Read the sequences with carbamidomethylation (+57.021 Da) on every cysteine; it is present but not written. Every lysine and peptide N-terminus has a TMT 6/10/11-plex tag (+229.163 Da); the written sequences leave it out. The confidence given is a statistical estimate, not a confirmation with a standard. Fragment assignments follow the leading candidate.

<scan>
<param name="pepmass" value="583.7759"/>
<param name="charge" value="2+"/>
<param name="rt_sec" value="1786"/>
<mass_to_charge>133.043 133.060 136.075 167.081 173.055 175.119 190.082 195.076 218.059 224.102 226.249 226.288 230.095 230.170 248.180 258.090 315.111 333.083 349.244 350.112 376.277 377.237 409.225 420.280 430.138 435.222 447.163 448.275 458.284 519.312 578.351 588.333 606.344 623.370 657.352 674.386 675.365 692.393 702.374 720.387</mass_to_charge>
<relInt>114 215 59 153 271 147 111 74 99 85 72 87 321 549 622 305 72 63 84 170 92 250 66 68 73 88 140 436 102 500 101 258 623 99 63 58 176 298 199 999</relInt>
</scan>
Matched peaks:
133.060	y1
190.082	y2
350.112	y3
447.163	y4
377.237	b1
448.275	b2
519.312	b3
606.344	b4
720.387	b5
173.055	y2-NH3
333.083	y3-NH3
430.138	y4-NH3
588.333	b4-H2O
702.374	b5-H2O
349.244	a1
420.280	a2
578.351	a4
692.393	a5
218.059	internal CG
230.095	internal PC-CO
258.090	internal PC
315.111	internal PCG
133.043	immonium C(cam)
230.170	whole tag
Likeliest peptide: FAASNPCGN
Match probability: 0.99
Molecular formula: C46[13C]4H76N13[15N]O16S | Theoretical neutral mass: 1165.5389 Da | Matched intensity: 76% | Backbone bonds with an ion: 8 of 8 | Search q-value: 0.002 | From protein: Midasin (MDN1, Q9NU22) | Species: Homo sapiens | Neutral mass: 1165.537 Da | Cleavage: one end was not made by the enzyme | Order not fixed by the main ion series: none

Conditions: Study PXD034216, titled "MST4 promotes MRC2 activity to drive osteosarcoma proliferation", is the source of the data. The sample was obtained from Homo sapiens. Recorded for this sample: strain: SaOS-2; material: osteosarcoma cells; tmt mix: MST4 overexpression and empty vector control, three replicates each. Cleavage enzyme: trypsin. Spectra were recorded on Orbitrap Fusion using HCD fragmentation.